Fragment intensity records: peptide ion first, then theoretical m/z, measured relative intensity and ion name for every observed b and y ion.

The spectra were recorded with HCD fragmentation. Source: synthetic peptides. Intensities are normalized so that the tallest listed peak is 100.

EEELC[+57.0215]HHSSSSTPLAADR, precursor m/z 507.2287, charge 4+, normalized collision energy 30
175.119: 17 (y1)
216.614: 3 (y4^2)
259.092: 3 (b2)
290.146: 6 (y2)
321.682: 26 (y6^2)
361.183: 25 (y3)
388.135: 3 (b3)
432.220: 100 (y4)
511.703: 2 (b8^2)
545.304: 25 (y5)
555.219: 4 (b9^2)
598.735: 7 (b10^2)
642.251: 4 (b11^2)
642.357: 17 (y6)
692.775: 17 (b12^2)

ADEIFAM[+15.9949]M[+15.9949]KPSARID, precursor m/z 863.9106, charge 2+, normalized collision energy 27
187.071: 11 (b2)
316.114: 57 (b3)
403.230: 11 (y3)
429.198: 23 (b4)
474.267: 6 (y4)
540.762: 6 (y9^2)
561.299: 6 (y5)
576.266: 23 (b5)
647.304: 8 (b6)
649.815: 40 (y11^2)
658.352: 100 (y6)
706.357: 24 (y12^2)
740.850: 13 (b13^2)
770.879: 43 (y13^2)
786.447: 20 (y7)
794.339: 7 (b7)
797.392: 24 (b14^2)
933.482: 16 (y8)
941.374: 6 (b8)
1069.469: 8 (b9)
1080.518: 15 (y9)
1151.555: 18 (y10)
1298.623: 23 (y11)

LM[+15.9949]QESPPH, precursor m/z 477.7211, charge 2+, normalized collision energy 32
156.077: 37 (y1)
219.111: 1 (y4^2)
253.130: 28 (y2)
261.127: 27 (b2)
347.661: 2 (y6^2)
350.182: 100 (y3)
389.185: 17 (b3)
421.179: 18 (y7^2)
437.214: 42 (y4)
518.228: 3 (b4)
566.257: 14 (y5)
605.260: 3 (b5)
694.315: 26 (y6)
841.351: 8 (y7)

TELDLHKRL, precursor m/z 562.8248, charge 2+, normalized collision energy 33
231.098: 100 (b2)
277.182: 11 (y4^2)
288.203: 18 (y2)
333.724: 18 (y5^2)
344.182: 7 (b3)
391.238: 32 (y6^2)
416.298: 29 (y3)
447.780: 65 (y7^2)
459.209: 20 (b4)
497.277: 10 (b8^2)
512.301: 19 (y8^2)
553.357: 68 (y4)
572.293: 2 (b5)
666.441: 57 (y5)
709.352: 5 (b6)
781.468: 90 (y6)
837.446: 4 (b7)
894.552: 88 (y7)
1023.595: 9 (y8)

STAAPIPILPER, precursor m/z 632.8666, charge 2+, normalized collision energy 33
175.119: 9 (y1)
189.087: 10 (b2)
260.124: 30 (b3)
331.161: 12 (b4)
362.721: 29 (y6^2)
401.214: 12 (y3)
428.214: 5 (b5)
467.790: 1 (y8^2)
503.308: 2 (y9^2)
514.298: 8 (y4)
541.298: 4 (b6)
627.382: 2 (y5)
724.435: 75 (y6)
934.572: 100 (y8)
1005.609: 8 (y9)
1076.646: 6 (y10)

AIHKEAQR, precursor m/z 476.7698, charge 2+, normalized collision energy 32
175.119: 12 (y1)
185.128: 2 (b2)
303.178: 2 (y2)
316.180: 2 (y5^2)
322.187: 17 (b3)
374.215: 12 (y3)
384.709: 100 (y6^2)
441.251: 6 (y7^2)
450.282: 2 (b4)
503.257: 41 (y4)
631.352: 70 (y5)
768.411: 29 (y6)
778.421: 1 (b7)